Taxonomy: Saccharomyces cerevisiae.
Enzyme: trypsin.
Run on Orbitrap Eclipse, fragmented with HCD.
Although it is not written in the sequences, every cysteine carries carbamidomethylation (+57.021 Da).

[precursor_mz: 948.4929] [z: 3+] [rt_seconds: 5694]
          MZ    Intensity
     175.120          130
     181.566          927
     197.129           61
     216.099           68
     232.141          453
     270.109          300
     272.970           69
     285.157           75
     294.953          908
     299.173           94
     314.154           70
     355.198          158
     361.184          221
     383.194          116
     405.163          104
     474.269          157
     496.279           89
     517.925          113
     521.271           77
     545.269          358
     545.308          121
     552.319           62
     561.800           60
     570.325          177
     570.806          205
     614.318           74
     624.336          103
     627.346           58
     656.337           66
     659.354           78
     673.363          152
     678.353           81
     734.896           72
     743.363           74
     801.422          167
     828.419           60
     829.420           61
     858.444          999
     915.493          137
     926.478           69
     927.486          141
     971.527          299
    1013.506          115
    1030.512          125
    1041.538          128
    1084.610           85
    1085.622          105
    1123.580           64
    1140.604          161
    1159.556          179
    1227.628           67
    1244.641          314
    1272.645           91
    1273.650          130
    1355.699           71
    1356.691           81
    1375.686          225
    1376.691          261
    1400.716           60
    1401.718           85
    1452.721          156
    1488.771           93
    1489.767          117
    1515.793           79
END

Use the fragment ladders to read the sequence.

With m/z 948.4929 and charge 3+, the precursor has a neutral mass of 2842.457 Da.

y ladder, starting at 19.018 for water plus a proton, read from the C-terminus:
y1 175.120: +156.102 = R
y2 232.141: +57.021 = G
y3 361.184: +129.043 = E
y4 474.269: +113.085 = L/I
y5 545.308: +71.039 = A
y6 673.363: +128.055 = Q
y7 801.422: +128.059 = Q
y8 858.444: +57.022 = G
y9 971.527: +113.083 = L/I
y10 1084.610: +113.083 = L/I
y11 1244.641: +160.031 = C(+57.02)
y12 1375.686: +131.045 = M
y13 1488.771: +113.085 = L/I
Subtracting the last y ion from MH+: 1354.69 = unidentified residues

b fragments, read from the N-terminus, starting with one proton (1.007):
b(n) 570.325: +569.318 = unidentified residues
b(n) 627.346: +57.021 = G
b(n) 828.419: +201.073 = a gap that fits N + S (order open)
b(n) 927.486: +99.067 = V
b(n) 1041.538: +114.052 = N
b(n) 1140.604: +99.066 = V
b(n) 1227.628: +87.024 = S
b(n) 1355.699: +128.071 = Q

Together the steps give {569.318}G{201.073}VNVSQLMCLLGQQALEGR, with each open stretch written as its mass. L = Leu or Ile.

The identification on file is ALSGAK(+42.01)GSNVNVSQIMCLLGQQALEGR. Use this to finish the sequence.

Gap 569.318 -> ALSGAK(+42.01) (569.317)
Gap 201.073 -> SN (201.075)
Calculated mass 2842.443 Da; observed 2842.457 Da.

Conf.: near certain
Peak annotations: y1+ = 175.120, internal SQ = 216.099, y2+ = 232.141, internal GAK(+42.01) = 299.173, y3+ = 361.184, internal IMC = 405.163, y4+ = 474.269, b11++ = 521.271, y5+ = 545.308, b6-H2O+ = 552.319, b12-H2O++ = 561.800, b6+ = 570.325, b12++ = 570.806, b13++ = 614.318, b7+ = 627.346, y6-NH3+ = 656.337, y6+ = 673.363, b14++ = 678.353, b15++ = 734.896, y7+ = 801.422, b9+ = 828.419, b9+ M+1 = 829.420, y8+ = 858.444, b10+ = 927.486, y9+ = 971.527, b20-NH3++ = 1013.506, b11+ = 1041.538, y10+ = 1084.610, y10+ M+1 = 1085.622, b12-NH3+ = 1123.580, b12+ = 1140.604, b13+ = 1227.628, y11+ = 1244.641, b14+ = 1355.699, b14+ M+1 = 1356.691, y12+ = 1375.686, y12+ M+1 = 1376.691, y13+ = 1488.771, y13+ M+1 = 1489.767